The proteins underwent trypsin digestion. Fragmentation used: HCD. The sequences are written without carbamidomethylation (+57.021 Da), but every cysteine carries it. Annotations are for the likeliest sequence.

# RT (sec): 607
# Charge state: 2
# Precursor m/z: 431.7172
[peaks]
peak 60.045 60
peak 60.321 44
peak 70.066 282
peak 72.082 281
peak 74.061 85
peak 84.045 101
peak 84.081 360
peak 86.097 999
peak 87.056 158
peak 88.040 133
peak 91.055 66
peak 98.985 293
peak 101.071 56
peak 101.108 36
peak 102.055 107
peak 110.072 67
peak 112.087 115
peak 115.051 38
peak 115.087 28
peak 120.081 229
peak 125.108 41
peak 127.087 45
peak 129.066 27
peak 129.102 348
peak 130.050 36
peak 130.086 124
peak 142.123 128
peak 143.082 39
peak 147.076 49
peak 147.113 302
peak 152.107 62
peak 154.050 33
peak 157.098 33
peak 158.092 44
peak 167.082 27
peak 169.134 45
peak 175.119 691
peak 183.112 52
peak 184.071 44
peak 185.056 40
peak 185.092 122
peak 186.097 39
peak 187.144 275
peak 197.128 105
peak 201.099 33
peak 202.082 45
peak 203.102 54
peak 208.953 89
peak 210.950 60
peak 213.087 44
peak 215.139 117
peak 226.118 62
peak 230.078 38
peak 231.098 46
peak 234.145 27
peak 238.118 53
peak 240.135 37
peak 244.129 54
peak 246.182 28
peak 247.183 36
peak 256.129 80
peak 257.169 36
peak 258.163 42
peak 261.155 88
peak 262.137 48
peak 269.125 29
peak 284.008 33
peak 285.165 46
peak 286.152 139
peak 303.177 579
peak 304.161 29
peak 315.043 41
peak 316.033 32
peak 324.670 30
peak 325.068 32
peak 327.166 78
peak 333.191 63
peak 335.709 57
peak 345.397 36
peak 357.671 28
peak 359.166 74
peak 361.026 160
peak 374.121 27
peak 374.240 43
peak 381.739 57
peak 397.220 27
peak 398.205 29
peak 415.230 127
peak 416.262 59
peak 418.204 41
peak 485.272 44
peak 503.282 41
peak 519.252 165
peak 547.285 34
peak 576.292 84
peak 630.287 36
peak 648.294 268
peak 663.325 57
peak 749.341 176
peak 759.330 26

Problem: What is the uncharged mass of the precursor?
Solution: Computed: 861.420 Da. Method: (m/z − 1.00728) × 2.

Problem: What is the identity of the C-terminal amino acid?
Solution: Arginine (R).

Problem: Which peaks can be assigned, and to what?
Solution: imm. T (74.061), imm. E-H2O (84.045), imm. L/I (86.097), imm. D (88.040), imm. Q (101.071), imm. E (102.055), imm. R-NH3 (112.087), y1-NH3+ (158.092), y1+ (175.119), a2+ (187.144), b2-H2O+ (197.128), b2+ (215.139), y2-H2O+ (285.165), y2-NH3+ (286.152), y2+ (303.177), y3+ (418.204), y4+ (519.252), y5-H2O+ (630.287), y5+ (648.294), y6+ (749.341)

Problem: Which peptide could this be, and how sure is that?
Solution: LTETDQR
Conf.: secure, 99%